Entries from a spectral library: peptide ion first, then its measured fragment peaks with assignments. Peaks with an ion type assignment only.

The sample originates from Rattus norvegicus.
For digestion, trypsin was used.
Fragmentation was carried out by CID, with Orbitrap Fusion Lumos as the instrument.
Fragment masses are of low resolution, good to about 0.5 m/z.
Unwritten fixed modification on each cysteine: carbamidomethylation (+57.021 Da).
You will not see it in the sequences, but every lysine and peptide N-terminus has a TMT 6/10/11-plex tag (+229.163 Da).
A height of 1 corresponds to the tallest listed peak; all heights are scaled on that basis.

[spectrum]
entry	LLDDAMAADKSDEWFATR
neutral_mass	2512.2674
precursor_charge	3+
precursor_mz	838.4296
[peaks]
• 571.4 → 0.48 (b3),
• 680.4 → 0.21 (y5),
• 685.0 → 0.91 (y9(2+)),
• 686.2 → 0.59 (b4),
• 757.3 → 0.21 (b5),
• 809.3 → 0.32 (y6),
• 813.5 → 0.33 (y12(2+)),
• 853.1 → 0.59 (b12(2+)),
• 878.9 → 0.31 (y13(2+)),
• 908.7 → 0.28 (b13-H2O(2+)),
• 914.7 → 1.00 (y14(2+)),
• 972.0 → 0.44 (y15(2+)),
• 1010.6 → 0.21 (b14(2+)),
• 1086.3 → 0.37 (y17(2+)),
• 1145.6 → 0.43 (b9)
Confidence: confident

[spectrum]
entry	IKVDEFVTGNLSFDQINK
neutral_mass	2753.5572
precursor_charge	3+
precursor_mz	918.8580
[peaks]
• 376.3 → 0.17 (y1),
• 457.8 → 0.48 (b4(2+)),
• 490.3 → 0.37 (y2),
• 522.3 → 0.16 (b5(2+)),
• 595.9 → 0.18 (b6(2+)),
• 603.4 → 0.27 (y3),
• 645.6 → 0.41 (b7(2+) or y9-H2O(2+)),
• 696.2 → 0.34 (b8(2+)),
• 724.6 → 0.18 (b9(2+) or y11-H2O(2+)),
• 731.5 → 0.36 (y4),
• 781.6 → 1.00 (b10(2+) or b3-H2O),
• 837.9 → 0.75 (b11(2+)),
• 846.5 → 0.39 (y5),
• 847.6 → 0.14 (y5 isotope),
• 872.8 → 0.35 (b12-H2O(2+)),
• 881.7 → 0.84 (b12(2+)),
• 955.0 → 0.15 (b13(2+)),
• 993.6 → 0.50 (y6),
• 994.6 → 0.18 (y6 isotope),
• 1012.8 → 0.80 (b14(2+)),
• 1076.9 → 0.59 (b15(2+)),
• 1080.7 → 0.80 (y7),
• 1081.6 → 0.35 (y7 isotope),
• 1133.0 → 0.46 (b16(2+)),
• 1190.5 → 0.35 (b17(2+)),
• 1289.8 → 0.19 (b7),
• 1364.8 → 0.17 (y10),
• 1465.9 → 0.14 (y11)
Confidence: confident

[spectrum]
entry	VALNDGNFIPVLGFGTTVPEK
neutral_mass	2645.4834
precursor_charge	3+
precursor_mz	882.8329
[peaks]
• 531.0 → 0.02 (b8(2+)),
• 602.4 → 0.44 (y3),
• 603.3 → 0.09 (y3 isotope),
• 701.5 → 0.09 (y4),
• 702.5 → 0.02 (y4 isotope),
• 737.6 → 0.03 (y12(2+)),
• 770.5 → 0.02 (b13(2+)),
• 802.5 → 0.02 (y5),
• 844.3 → 0.04 (b14(2+)),
• 923.2 → 0.04 (b16(2+)),
• 942.5 → 0.02 (y7-H2O),
• 964.8 → 0.15 (b17-H2O(2+)),
• 1014.4 → 1.00 (b18-H2O(2+)),
• 1023.3 → 0.05 (b18(2+)),
• 1173.7 → 0.11 (b9),
• 1174.7 → 0.05 (b9 isotope),
• 1369.8 → 0.01 (b11)
Confidence: confident